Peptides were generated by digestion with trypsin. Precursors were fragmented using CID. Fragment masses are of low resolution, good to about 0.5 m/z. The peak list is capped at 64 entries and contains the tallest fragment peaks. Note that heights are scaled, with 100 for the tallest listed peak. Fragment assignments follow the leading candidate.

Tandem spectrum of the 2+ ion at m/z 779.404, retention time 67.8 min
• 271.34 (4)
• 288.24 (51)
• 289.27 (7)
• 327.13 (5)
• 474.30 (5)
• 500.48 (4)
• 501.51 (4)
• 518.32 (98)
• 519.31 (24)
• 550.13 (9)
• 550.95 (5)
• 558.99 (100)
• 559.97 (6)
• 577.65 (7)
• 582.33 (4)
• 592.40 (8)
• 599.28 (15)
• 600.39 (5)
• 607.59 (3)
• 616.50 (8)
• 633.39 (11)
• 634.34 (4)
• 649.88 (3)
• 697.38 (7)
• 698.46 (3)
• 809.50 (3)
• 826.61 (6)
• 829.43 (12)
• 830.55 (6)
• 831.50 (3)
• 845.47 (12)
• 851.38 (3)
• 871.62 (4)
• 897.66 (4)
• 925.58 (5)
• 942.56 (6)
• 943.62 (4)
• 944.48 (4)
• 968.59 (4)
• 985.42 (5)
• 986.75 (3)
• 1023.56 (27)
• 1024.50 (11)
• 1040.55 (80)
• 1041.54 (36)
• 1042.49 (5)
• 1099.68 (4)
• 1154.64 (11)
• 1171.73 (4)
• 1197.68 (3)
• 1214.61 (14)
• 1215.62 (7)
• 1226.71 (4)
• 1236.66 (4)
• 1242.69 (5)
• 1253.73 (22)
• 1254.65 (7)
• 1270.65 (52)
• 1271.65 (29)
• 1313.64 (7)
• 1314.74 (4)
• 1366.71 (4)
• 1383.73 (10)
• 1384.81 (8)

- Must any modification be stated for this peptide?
  Negative.

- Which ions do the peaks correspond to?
  288.24 (y_2), 518.32 (y_4), 633.39 (y_5), 558.99 (y_9(2+)), 616.50 (y_10(2+)), 327.13 (b_3), 925.58 (b_8), 1040.55 (b_9), 1270.65 (b_11), 1383.73 (b_12), 1099.68 (y_9-17), 1214.61 (y_10-17), 1313.64 (y_11-17), 809.50 (b_7-17), 1023.56 (b_9-17), 1253.73 (b_11-17), 1366.71 (b_12-17), 1242.69 (a_11), 519.31 (y_4+i), 634.34 (y_5+i), 1024.50 (b_9-17+i), 1041.54 (b_9+i), 1215.62 (y_10-17+i), 1254.65 (b_11-17+i), 1271.65 (b_11+i), 1314.74 (y_11-17+i), 1384.81 (b_12+i)

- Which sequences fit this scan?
  NLVDNNRVDTEIR (high, 99%)